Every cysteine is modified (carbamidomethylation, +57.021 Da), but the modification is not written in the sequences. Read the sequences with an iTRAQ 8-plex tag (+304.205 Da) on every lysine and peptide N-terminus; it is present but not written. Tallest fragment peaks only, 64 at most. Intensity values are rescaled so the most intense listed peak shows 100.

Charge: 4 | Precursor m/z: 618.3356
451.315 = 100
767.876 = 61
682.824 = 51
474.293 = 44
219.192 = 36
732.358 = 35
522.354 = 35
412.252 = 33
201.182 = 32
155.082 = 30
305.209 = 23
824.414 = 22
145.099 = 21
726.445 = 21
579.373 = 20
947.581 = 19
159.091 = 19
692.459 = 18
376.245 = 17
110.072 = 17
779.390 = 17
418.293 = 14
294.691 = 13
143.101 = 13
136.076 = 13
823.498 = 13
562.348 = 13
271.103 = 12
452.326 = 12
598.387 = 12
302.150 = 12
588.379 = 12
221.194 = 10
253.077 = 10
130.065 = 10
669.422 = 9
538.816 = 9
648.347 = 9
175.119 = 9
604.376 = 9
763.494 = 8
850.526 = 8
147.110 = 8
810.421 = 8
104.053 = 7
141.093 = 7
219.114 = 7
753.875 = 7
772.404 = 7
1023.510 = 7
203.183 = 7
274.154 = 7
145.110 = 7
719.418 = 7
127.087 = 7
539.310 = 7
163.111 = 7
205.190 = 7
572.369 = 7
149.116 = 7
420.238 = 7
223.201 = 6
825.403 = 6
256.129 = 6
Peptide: AYYFERDDVALPGFAK
Confidence in the match: 99%
Alternatives: n/a
Modifications: only the fixed ones; Elemental formula: C102[13C]14H172N26[15N]2O31; Bond coverage: 10 of 15; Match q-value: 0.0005; Cleavage: one end was not made by the enzyme
Peaks accounted for:
136.076	Imm-Y
302.150	internal PGF
376.245	b1
412.252	y5++
451.315	y1
522.354	y2
539.310	b2
669.422	y3
682.824	b8++
726.445	y4
732.358	b9++
767.876	b10++
823.498	y5
824.414	b11++

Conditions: Sample source (organism): Penaeus vannamei. Sample conditions: material: hepatopancreas; treatment: white spot syndrome virus infection; time: 12 h post infection. The peptides come from proteins digested with trypsin. Measured on Q Exactive HF.